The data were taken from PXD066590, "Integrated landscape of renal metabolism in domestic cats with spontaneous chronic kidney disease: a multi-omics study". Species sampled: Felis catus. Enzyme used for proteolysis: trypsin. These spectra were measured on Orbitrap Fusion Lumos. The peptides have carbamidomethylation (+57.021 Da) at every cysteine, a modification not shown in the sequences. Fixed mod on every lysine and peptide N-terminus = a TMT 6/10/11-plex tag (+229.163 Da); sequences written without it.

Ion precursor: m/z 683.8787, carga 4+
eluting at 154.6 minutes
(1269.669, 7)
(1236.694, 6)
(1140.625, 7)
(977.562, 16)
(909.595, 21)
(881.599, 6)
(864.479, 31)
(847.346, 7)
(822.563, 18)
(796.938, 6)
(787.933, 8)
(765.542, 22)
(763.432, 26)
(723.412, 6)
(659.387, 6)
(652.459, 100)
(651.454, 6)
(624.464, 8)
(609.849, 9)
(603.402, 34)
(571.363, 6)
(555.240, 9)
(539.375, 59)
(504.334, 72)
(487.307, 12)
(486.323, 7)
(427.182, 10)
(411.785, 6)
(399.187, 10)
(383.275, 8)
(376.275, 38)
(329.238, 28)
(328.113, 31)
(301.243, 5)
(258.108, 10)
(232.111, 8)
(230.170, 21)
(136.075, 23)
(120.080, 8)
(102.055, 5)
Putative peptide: VPLILGSPDDVQEYLTCVQK
Est. probability: 99%
Formula: C117[13C]8H204N26[15N]2O37S
Theoretical neutral mass: 2731.4872 Da
Mass error: -0.6 ppm
Intensity explained: 87%
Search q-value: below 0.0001
Neutral mass: 2731.486 Da
What each peak is:
(1269.669, 7) "y8"
(1236.694, 6) "b10"
(1140.625, 7) "y7"
(977.562, 16) "y6"
(909.595, 21) "b7"
(881.599, 6) "a7"
(864.479, 31) "y5"
(847.346, 7) "?"
(822.563, 18) "b6"
(796.938, 6) "?"
(787.933, 8) "?"
(765.542, 22) "b5"
(763.432, 26) "y4"
(723.412, 6) "?"
(659.387, 6) "?"
(652.459, 100) "b4"
(651.454, 6) "?"
(624.464, 8) "a4"
(609.849, 9) "?"
(603.402, 34) "y3"
(571.363, 6) "?"
(555.240, 9) "int. PDDVQ"
(539.375, 59) "b3"
(504.334, 72) "y2"
(487.307, 12) "y2-NH3"
(486.323, 7) "y2-H2O"
(427.182, 10) "int. PDDV"
(411.785, 6) "?"
(399.187, 10) "?"
(383.275, 8) "?"
(376.275, 38) "y1"
(329.238, 28) "b1"
(328.113, 31) "int. PDD"
(301.243, 5) "a1"
(258.108, 10) "int. QE"
(232.111, 8) "?"
(230.170, 21) "intact tag"
(136.075, 23) "imm(Y)"
(120.080, 8) "?"
(102.055, 5) "imm(E)"